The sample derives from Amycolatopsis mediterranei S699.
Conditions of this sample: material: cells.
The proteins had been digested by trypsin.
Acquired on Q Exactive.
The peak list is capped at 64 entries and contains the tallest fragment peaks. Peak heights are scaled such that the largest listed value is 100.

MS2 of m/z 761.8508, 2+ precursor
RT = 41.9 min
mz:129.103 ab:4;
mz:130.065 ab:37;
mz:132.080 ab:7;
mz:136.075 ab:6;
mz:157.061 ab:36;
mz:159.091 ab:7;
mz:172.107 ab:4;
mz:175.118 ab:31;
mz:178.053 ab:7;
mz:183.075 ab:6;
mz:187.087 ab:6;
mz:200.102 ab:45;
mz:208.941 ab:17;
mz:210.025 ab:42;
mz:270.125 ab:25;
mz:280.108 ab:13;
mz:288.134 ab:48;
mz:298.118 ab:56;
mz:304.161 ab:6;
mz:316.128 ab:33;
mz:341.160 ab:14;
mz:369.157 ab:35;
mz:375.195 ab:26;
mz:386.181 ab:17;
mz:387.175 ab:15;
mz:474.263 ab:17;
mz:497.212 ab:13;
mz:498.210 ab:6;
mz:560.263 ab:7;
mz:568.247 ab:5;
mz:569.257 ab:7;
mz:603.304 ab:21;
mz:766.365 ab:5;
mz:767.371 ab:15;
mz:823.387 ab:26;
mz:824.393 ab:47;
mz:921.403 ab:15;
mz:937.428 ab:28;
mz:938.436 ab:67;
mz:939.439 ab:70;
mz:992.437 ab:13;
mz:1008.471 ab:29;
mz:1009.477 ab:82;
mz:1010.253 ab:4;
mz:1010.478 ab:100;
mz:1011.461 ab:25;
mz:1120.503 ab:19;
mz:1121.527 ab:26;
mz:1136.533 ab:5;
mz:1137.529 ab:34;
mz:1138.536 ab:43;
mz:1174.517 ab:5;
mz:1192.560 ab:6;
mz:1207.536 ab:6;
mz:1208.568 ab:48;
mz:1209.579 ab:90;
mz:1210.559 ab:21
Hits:
1. EWAQANGYEVAER | 99%
PTMs: none | Formula: C66H95N19O23 | Backbone bonds with an ion: 11 of 12 | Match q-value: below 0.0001 | Protein: Lysyl tRNA synthetase-like protein (RAM_23245, A0A9R0NYV1) | Location: 88-100 | Protein's organism: Amycolatopsis mediterranei | Neutral mass: 1521.687 Da | Stretches of unproven order: E1-W2
Annotated peaks:
m/z 136.075: imm Y
m/z 159.091: imm W
m/z 175.118: y(1)
m/z 288.134: a(2)
m/z 298.118: b(2)-18
m/z 304.161: y(2)
m/z 316.128: b(2)
m/z 369.157: b(3)-18
m/z 375.195: y(3)
m/z 386.181: WAQ internal
m/z 474.263: y(4)
m/z 497.212: b(4)-18
m/z 560.263: y(10)-17(2+)
m/z 568.247: b(5)-18
m/z 603.304: y(5)
m/z 766.365: y(6)
m/z 823.387: y(7)
m/z 937.428: y(8)
m/z 1008.471: y(9)
m/z 1136.533: y(10)